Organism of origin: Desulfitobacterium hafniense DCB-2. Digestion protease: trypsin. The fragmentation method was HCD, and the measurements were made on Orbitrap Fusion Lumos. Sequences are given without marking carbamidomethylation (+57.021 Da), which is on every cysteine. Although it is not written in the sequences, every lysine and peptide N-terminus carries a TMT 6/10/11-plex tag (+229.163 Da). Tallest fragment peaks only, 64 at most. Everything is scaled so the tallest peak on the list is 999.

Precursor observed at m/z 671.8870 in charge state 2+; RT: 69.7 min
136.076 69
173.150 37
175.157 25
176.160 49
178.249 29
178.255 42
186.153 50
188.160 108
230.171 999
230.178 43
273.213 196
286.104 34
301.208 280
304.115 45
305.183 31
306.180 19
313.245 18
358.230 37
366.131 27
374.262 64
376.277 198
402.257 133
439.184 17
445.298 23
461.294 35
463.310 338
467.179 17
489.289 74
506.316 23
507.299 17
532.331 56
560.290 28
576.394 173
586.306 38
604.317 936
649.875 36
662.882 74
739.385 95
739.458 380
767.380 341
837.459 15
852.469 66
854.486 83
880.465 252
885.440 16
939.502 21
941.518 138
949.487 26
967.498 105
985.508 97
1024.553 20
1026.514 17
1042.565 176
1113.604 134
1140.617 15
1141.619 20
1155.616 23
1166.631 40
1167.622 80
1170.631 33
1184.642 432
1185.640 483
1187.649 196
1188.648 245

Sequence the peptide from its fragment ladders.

Charge 2+ and m/z 671.8870 put the neutral mass of the precursor at 1341.759 Da.

y series (read from the C-terminus; start 19.018, water plus a proton):
y1 376.277: +357.259 = K(+229.16)
y2 463.310: +87.033 = S
y3 576.394: +113.084 = L/I
y4 739.458: +163.064 = Y
y5 854.486: +115.028 = D
y6 941.518: +87.032 = S
y7 1042.565: +101.047 = T
Taking the last y ion from MH+ leaves 300.20 = A with the terminal +229.16

b series, N-terminal end first, starting from the mass of a proton (1.007):
b1 301.208: +300.201 = A with the terminal +229.16
b2 402.257: +101.049 = T
b3 489.289: +87.032 = S
b4 604.317: +115.028 = D
b5 767.380: +163.063 = Y
b6 880.465: +113.085 = L/I
b7 967.498: +87.033 = S
Going from the last b ion to the whole peptide (MH+ minus water): 357.26 = K(+229.16)

The matching sequence is ATSDYLSK, which has a calculated mass of 1341.755 Da. The ladders do not distinguish L from I.

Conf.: 99%
Peak identities: 230.171 is tag ion, 604.317 is b4+, 739.458 is y4+, 767.380 is b5+, 463.310 is y2+, 301.208 is b1+, 880.465 is b6+, 376.277 is y1+, 273.213 is a1+, 1042.565 is y7+, 576.394 is y3+, 941.518 is y6+, 402.257 is b2+, 967.498 is b7+, 739.385 is a5+, 854.486 is y5+, 662.882 is p-H2O++, 489.289 is b3+, 136.076 is imm. Y, 852.469 is a6+, 374.262 is a2+, 304.115 is int(TSD), 586.306 is b4-H2O+, 461.294 is a3+, 286.104 is int(TSD-H2O), 366.131 is int(SDY), 949.487 is b7-H2O+, 445.298 is y2-H2O+, 939.502 is a7+, 1024.553 is y7-H2O+, 467.179 is int(TSDY), 837.459 is y5-NH3+